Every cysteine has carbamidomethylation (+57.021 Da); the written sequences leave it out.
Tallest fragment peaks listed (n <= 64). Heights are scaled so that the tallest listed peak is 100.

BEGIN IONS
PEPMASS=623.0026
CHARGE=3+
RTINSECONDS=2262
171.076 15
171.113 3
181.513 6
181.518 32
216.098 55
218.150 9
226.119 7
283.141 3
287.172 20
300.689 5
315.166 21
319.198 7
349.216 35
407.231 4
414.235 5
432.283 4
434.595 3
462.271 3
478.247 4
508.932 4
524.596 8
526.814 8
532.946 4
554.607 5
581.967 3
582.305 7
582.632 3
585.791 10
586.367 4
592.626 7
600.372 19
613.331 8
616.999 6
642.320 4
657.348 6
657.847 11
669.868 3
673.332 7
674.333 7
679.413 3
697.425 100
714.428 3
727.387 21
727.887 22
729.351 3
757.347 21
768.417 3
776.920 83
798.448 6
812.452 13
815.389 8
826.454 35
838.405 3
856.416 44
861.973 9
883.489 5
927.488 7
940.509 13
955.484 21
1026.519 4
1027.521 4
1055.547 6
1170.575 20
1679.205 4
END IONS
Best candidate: SGAVVDRLEGADPPALTAK, probability 99%
Chemical formula: C80H135N23O28
Protein: Thioredoxin domain-containing protein (CHLRE_04g232602v5, A0A2K3DV02)
Location: 81-99
Peak assignments: {"171.113": "int. AV", "216.098": "b3", "218.150": "y2", "287.172": "a4", "300.689": "y6++", "315.166": "b4", "319.198": "y3", "349.216": "y7++", "414.235": "b5", "432.283": "y4", "585.791": "b12++", "600.372": "y6", "616.999": "precursor-H2O+++", "669.868": "y13++", "674.333": "b14-NH3++", "679.413": "y7-H2O", "697.425": "y7", "727.387": "y14++", "727.887": "y14++ isotope", "776.920": "y15++", "798.448": "b8", "812.452": "y8", "826.454": "y16++", "861.973": "y17++", "883.489": "y9", "927.488": "b9", "940.509": "y10", "1055.547": "b11", "1170.575": "b12"}

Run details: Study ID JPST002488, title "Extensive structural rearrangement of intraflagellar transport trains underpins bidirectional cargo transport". The sample was prepared from Chlamydomonas reinhardtii. The sample: strain: CC-4422 (dhc1b-3, mt+); genotype: dhc1b-3 temperature-sensitive dynein-2 heavy chain mutant; material: cilia; treatment: 34 °C for 10 hours, in situ DSSO cross-linking; medium: Tris-acetate-phosphate (TAP); extract: DSSO cross-linked peptides, size exclusion chromatography fraction; fraction: SEC C4. Protease: trypsin. MS instrument: Orbitrap Eclipse.